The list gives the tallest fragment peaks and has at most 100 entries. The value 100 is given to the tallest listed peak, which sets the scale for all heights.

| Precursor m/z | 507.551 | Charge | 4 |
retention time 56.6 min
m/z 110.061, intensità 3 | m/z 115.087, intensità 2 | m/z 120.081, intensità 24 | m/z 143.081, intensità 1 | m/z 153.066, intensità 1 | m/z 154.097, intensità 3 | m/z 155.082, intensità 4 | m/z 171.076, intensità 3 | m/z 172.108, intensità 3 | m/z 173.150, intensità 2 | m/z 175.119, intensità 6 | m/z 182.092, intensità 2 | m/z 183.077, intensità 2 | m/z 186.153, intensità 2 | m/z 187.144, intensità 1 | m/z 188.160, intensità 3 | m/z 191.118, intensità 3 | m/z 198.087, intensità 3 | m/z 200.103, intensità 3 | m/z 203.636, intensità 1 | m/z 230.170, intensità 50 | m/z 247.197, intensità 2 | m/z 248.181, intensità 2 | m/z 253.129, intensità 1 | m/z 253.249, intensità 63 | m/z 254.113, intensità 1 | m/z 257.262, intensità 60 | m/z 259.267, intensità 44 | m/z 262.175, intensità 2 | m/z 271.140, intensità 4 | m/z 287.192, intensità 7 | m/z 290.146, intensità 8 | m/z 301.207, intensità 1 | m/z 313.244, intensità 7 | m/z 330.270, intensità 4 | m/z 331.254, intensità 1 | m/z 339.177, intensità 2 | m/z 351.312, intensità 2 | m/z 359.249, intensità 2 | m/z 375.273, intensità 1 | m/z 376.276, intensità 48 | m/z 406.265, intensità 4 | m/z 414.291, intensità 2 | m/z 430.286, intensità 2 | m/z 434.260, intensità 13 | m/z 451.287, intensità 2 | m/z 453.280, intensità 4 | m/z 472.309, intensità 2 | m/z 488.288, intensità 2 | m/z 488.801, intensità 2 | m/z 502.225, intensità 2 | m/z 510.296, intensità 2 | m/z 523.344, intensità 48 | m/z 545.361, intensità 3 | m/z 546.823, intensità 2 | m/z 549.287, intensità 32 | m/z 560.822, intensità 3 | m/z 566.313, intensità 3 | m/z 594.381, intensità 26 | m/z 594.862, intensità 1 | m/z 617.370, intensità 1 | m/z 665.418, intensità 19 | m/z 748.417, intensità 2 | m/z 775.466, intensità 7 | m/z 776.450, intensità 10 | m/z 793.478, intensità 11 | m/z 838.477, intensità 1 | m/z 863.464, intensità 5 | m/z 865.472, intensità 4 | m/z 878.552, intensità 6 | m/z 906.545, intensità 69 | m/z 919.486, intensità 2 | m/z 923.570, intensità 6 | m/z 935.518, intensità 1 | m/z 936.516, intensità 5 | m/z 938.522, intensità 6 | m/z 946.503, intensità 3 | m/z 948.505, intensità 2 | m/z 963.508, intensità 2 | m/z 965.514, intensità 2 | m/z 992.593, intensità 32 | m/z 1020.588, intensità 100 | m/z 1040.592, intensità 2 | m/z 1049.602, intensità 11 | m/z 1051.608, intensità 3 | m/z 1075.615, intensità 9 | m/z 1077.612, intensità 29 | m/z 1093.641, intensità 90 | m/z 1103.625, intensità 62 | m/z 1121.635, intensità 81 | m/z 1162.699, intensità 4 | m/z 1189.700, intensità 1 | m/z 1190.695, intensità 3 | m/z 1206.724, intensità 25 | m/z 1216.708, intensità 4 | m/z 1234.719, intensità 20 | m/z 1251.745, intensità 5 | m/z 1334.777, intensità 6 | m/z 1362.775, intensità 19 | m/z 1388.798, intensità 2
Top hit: [TMT6plex]-GFDK[TMT6plex]NTIQAAFK[TMT6plex] (secure, 99%)
PTMs: a TMT 6/10/11-plex tag on the N-terminus, a TMT 6/10/11-plex tag on K4 and a TMT 6/10/11-plex tag on K12; Bonds covered: 11 of 11; Protein match: Cupin type-1 domain-containing protein (KIW84_024656, A0A9D5BCZ9); Position in protein: 180-191; Neutral mass: 2026.175 Da
Explained peaks:
| m/z | ion |
|---|---|
| 376.276 | y1 |
| 523.344 | y2 |
| 262.175 | y2++ |
| 594.381 | y3 |
| 665.418 | y4 |
| 793.478 | y5 |
| 287.192 | b1 |
| 434.260 | b2 |
| 549.287 | b3 |
| 906.545 | b4 |
| 1020.588 | b5 |
| 1121.635 | b6 |
| 1234.719 | b7 |
| 1362.775 | b8 |
| 359.249 | y1-NH3 |
| 776.450 | y5-NH3 |
| 1103.625 | b6-H2O |
| 1216.708 | b7-H2O |
| 406.265 | a2 |
| 878.552 | a4 |
| 992.593 | a5 |
| 1093.641 | a6 |
| 1206.724 | a7 |
| 1334.777 | a8 |
| 115.087 | internal-AA-CO |
| 143.081 | internal-AA |
| 172.108 | internal-QA-CO |
| 200.103 | internal-QA |
| 271.140 | internal-QAA |
| 472.309 | internal-K[TMT6plex]N |
| 120.081 | immonium F |
| 230.170 | intact tag |

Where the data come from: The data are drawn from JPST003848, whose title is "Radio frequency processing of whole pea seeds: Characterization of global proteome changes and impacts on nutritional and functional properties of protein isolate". Sample species: Lathyrus oleraceus subsp. oleraceus. Recorded for this sample: material: seed protein isolate. Peptides were generated by digestion with trypsin. Analysis was carried out on Q Exactive.